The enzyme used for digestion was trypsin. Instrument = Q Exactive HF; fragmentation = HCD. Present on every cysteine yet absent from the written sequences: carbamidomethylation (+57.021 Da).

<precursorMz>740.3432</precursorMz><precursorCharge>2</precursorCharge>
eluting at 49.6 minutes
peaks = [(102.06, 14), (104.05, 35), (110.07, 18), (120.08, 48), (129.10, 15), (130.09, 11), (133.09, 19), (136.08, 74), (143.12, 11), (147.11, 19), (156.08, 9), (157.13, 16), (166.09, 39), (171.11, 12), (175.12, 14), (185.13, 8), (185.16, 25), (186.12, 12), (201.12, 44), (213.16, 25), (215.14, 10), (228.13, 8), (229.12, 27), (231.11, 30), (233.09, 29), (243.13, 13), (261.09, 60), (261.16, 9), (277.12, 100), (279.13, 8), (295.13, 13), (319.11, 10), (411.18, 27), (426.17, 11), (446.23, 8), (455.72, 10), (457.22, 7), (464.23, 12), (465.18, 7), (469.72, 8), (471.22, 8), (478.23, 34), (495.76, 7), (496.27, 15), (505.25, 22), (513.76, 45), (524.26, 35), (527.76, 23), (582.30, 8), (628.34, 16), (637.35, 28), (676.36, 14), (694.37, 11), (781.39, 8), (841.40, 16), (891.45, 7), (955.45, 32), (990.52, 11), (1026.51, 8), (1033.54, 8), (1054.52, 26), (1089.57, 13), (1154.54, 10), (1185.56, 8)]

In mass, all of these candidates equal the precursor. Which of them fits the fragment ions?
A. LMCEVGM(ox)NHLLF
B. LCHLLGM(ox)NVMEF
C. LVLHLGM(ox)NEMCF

Candidate B, LCHLLGM(ox)NVMEF. b and y ions matched to peaks: 1 for A, 13 for B and 2 for C.

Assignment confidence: firm, 99%
Annotated peaks: imm E (102.06) | imm M (104.05) | imm H (110.07) | imm F (120.08) | LG-28 internal (143.12) | y1 (166.09) | LG internal (171.11) | VM internal (231.11) | ME-28 internal (233.09) | ME internal (261.09) | y2-18 (277.12) | y2 (295.13) | GM(ox)N internal (319.11) | b3 (411.18) | y3 (426.17) | b8-17^2 (469.72) | b8^2 (478.23) | a4 (496.27) | b4 (524.26) | b9^2 (527.76) | b5 (637.35) | b6-18 (676.36) | b6 (694.37) | b7 (841.40) | b8-64 (891.45) | b8 (955.45) | b9-64 (990.52) | b9 (1054.52) | b10 (1185.56)